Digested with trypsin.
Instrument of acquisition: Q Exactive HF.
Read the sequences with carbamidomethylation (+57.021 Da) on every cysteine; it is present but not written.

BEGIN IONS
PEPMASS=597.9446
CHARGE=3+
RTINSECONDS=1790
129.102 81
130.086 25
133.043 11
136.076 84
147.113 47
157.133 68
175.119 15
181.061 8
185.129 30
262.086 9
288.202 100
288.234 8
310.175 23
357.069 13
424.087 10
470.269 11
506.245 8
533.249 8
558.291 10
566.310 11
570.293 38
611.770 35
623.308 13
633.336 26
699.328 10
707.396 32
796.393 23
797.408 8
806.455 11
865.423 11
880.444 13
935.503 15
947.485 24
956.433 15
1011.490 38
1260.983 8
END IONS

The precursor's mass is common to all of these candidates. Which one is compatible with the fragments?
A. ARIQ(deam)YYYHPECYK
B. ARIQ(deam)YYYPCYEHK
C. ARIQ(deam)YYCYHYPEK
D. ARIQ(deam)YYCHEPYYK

D: ARIQ(deam)YYCHEPYYK. Matches among the b and y ions: 5 for A, 4 for B, 5 for C and 9 for D.

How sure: fairly high, 95%
Fragment ions: y1-H2O (129.102); y1-NH3 (130.086); imm. C(cam) (133.043); imm. Y (136.076); y1 (147.113); y2 (310.175); b4 (470.269); y4 (570.293); b9^2 (611.770); b5 (633.336); y5 (699.328); b6 (796.393); b7 (956.433)